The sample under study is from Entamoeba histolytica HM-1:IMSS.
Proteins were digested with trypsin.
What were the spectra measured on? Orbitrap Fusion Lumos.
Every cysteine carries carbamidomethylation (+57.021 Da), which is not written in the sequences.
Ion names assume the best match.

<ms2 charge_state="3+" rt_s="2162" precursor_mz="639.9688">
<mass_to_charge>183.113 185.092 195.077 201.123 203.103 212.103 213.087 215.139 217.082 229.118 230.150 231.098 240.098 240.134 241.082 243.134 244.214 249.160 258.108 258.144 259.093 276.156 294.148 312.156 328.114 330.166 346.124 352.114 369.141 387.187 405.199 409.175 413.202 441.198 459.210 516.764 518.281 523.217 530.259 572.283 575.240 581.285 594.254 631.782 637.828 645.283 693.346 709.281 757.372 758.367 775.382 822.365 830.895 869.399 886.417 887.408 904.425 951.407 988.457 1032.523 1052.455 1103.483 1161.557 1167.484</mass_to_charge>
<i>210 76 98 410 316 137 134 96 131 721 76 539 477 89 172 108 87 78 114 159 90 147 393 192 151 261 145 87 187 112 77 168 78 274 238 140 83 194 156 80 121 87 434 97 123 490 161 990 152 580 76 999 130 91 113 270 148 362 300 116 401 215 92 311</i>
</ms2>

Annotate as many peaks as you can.
b2-H2O at 240.098, y3^2 at 203.103, b3-H2O at 369.141, b2-NH3 at 241.082, y11-NH3^2 at 693.346, y2-H2O at 258.144, y6-H2O at 757.372, y7 at 904.425, y2 at 276.156, y8^2 at 516.764, y13^2 at 830.895, y10^2 at 637.828, y8 at 1032.523, b2 at 258.108, y7-H2O at 886.417, y3-H2O at 387.187, y9 at 1161.557, y9^2 at 581.285, y4 at 518.281, y9-H2O^2 at 572.283, y3 at 405.199, y6 at 775.382

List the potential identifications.
EQEEQLEKEQEIEEK
Conf.: 99%
Close rivals: none
Likely co-fragmented peptide: LDTELDANDM[Oxidation]K, 2+, precursor 640.79. Ions: b2 at 229.118, y2 at 294.148, b3 at 330.166, y3 at 409.175, b4 at 459.210, y4 at 523.217, y5 at 594.254, y6 at 709.281, y7 at 822.365, y8 at 951.407, y9 at 1052.455, y10 at 1167.484